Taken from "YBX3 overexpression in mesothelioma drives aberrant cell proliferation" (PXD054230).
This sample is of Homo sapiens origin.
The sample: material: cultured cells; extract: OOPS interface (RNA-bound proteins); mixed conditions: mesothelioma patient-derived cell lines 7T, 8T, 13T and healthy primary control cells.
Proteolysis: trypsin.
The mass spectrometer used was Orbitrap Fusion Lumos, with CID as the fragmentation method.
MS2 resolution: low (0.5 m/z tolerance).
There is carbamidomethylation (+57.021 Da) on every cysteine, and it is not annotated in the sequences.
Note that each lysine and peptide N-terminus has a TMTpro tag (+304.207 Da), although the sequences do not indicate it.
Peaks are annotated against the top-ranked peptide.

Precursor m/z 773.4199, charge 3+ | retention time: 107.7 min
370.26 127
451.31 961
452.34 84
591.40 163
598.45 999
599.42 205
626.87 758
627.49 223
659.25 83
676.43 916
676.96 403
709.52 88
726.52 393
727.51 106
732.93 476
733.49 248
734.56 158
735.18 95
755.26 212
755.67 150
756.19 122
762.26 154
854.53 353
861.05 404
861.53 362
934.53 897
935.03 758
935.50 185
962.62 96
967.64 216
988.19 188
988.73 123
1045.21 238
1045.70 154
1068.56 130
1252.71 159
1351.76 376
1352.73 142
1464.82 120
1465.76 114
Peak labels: y_1 at 451.31; y_2 at 598.45; y_3 at 726.52; y_4 at 854.53; y_5 at 967.64; b_7 at 1068.56; b_8²⁺ at 591.40; b_9 at 1252.71; b_9²⁺ at 626.87; b_10 at 1351.76; b_10²⁺ at 676.43; b_11 at 1464.82; b_11²⁺ at 732.93; b_13²⁺ at 861.05; b_14²⁺ at 934.53; y_3-NH3 at 709.52; y_1 M+1 at 452.34; y_2 M+1 at 599.42; y_3 M+1 at 727.51; b_10 M+1 at 1352.73; b_11 M+1 at 1465.76
Assignment: EFN(+0.98)EDGALAVLQQFK (0.90)
Chemical formula: C93[13C]14H166N20[15N]4O32
Precursor mass error: -3.1 ppm
Intensity explained: 66%
Cleavages seen: 8 of 14
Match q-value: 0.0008
From protein: Heterogeneous nuclear ribonucleoprotein Q (SYNCRIP, O60506)
Protein positions: 67-81
Observed mass: 2317.238 Da